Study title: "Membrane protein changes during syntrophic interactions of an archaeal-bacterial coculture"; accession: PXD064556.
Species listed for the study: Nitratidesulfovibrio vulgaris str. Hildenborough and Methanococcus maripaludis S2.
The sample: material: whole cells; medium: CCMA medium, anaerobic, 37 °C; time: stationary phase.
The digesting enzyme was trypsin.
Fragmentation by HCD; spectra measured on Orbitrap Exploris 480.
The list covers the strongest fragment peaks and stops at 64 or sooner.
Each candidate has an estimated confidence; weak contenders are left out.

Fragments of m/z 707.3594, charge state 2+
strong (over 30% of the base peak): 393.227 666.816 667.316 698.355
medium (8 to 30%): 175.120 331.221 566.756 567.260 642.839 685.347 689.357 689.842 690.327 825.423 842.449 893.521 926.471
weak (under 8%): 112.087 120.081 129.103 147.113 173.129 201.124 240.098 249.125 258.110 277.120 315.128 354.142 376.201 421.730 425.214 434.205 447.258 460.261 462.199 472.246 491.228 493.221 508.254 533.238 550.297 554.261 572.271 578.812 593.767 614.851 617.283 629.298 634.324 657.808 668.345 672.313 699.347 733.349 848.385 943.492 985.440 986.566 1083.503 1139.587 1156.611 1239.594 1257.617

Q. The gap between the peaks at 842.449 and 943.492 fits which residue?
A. Taking the difference yields 101.043, in agreement with threonine (T), residue mass 101.048.

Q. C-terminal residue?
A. Arginine (R).

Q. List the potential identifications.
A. EQGGVTPVGEERR
Match probability: 0.99

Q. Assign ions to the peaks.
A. 175.120 [y1]; 331.221 [y2]; 460.261 [y3]; 842.449 [y7]; 421.730 [y7 2+]; 943.492 [y8]; 472.246 [y8 2+]; 550.297 [y10 2+]; 1156.611 [y11]; 578.812 [y11 2+]; 642.839 [y12 2+]; 258.110 [b2]; 315.128 [b3]; 572.271 [b6]; 825.423 [b9]; 1083.503 [b11]; 1239.594 [b12]; 629.298 [y5-NH3]; 926.471 [y8-NH3]; 1139.587 [y11-NH3]; 634.324 [y12-NH3 2+]; 240.098 [b2-H2O]; 354.142 [b4-H2O]; 554.261 [b6-H2O]; 698.355 [parent-H2O 2+]; 173.129 [internal VT-CO]; 201.124 [internal VT]; 112.087 [imm R-NH3]

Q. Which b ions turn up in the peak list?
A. b2, b3, b6, b9, b11 and b12.

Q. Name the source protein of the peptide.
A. Glycine--tRNA ligase beta subunit (glyS, Q72AU3, Nitratidesulfovibrio vulgaris), residues 209 to 221.

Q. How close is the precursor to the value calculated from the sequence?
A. Calculated m/z: 707.3577; error: +2.4 ppm.